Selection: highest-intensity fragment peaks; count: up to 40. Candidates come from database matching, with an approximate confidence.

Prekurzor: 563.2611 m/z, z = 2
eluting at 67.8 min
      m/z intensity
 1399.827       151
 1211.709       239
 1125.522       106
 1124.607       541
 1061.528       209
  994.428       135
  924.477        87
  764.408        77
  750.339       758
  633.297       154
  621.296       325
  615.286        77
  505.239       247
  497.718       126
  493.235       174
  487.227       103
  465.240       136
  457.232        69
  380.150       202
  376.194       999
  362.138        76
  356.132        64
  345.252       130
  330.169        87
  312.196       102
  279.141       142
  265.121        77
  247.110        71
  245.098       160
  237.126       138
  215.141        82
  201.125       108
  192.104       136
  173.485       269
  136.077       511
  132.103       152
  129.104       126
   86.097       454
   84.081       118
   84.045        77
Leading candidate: YTDIQEPM(ox)L [99%]
Modified residues: oxidation on M8
Error: +1.5 ppm
Matched intensity: 69%
Bond coverage: 7 of 8
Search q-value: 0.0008
Neutral mass: 1124.508 Da
Peak labels: 132.10 [y1], 279.14 [y2], 376.19 [y3], 505.24 [y4], 633.30 [y5], 265.12 [b2], 380.15 [b3], 493.24 [b4], 621.30 [b5], 750.34 [b6], 994.43 [b8], 215.14 [y2-CH4SO], 312.20 [y3-CH4SO], 487.23 [y4-H2O], 615.29 [y5-H2O], 247.11 [b2-H2O], 362.14 [b3-H2O], 237.13 [a2], 465.24 [a4], 1125.52 [precursor], 245.10 [internal PM(ox)], 330.17 [internal TDI], 84.05 [imm. E-H2O], 86.10 [imm. L/I], 136.08 [imm. Y]

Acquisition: The analysed material came from Homo sapiens. Conditions of this sample: run type: fraction series; strain: SK-N-MC expressing HLA-A*02:01; material: cells; health: Ewing sarcoma; treatment: untreated; extract: HLA class I peptides (bb7.2 immunoprecipitation); fraction: 1. Protease treatment was omitted before the peptides were measured. MS instrument: Orbitrap Fusion.